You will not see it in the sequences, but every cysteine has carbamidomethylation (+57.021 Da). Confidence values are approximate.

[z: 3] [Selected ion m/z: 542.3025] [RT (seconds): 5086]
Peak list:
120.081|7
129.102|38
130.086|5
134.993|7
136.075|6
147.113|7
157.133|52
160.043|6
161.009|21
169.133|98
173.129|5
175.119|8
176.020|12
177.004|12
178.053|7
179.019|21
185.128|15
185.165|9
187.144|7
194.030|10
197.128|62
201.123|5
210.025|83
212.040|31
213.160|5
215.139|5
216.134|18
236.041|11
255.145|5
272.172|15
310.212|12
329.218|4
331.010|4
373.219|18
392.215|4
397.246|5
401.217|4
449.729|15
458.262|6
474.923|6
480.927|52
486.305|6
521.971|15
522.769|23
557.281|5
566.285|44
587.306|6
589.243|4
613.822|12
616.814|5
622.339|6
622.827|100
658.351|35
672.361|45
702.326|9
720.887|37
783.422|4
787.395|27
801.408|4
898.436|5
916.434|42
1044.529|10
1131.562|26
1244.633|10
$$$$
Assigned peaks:
- a2, 157.13
- PV-CO internal, 169.13
- IS-CO internal, 173.13
- y1, 175.12
- b2, 185.13
- VI-CO internal, 185.17
- IT-CO internal, 187.14
- PV internal, 197.13
- IS internal, 201.12
- VI internal, 213.16
- IT internal, 215.14
- SK internal, 216.13
- y2-NH3, 255.15
- y2, 272.17
- LPV internal, 310.21
- ISK internal, 329.22
- y3, 373.22
- PVIS internal, 397.25
- ISKE internal, 458.26
- y13 3+, 480.93
- y4, 486.31
- y9 2+, 522.77
- y10-H2O 2+, 557.28
- y10 2+, 566.29
- y11-H2O 2+, 613.82
- y11 2+, 622.83
- y6, 658.35
- y12 2+, 672.36
- y13 2+, 720.89
- y7, 787.40
- y8, 916.43
- y9, 1044.53
- y10, 1131.56
Best candidate: ALPVISKEEN[Deamidated]GITPR - high
Mods: deamidation on N10
Precursor error: +1.5 ppm
Bond coverage: 12 of 14
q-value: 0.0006
From protein: Eukaryotic translation initiation factor 3 subunit C (eIF3c, A1ZAX1)
Location: 88-102

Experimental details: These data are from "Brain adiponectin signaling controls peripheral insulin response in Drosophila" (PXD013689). Species of origin: Drosophila melanogaster. Sample conditions: material: whole larvae lysate; extract: anti-Myc immunoprecipitation. The sample was digested using trypsin. Instrument for these spectra: Q Exactive.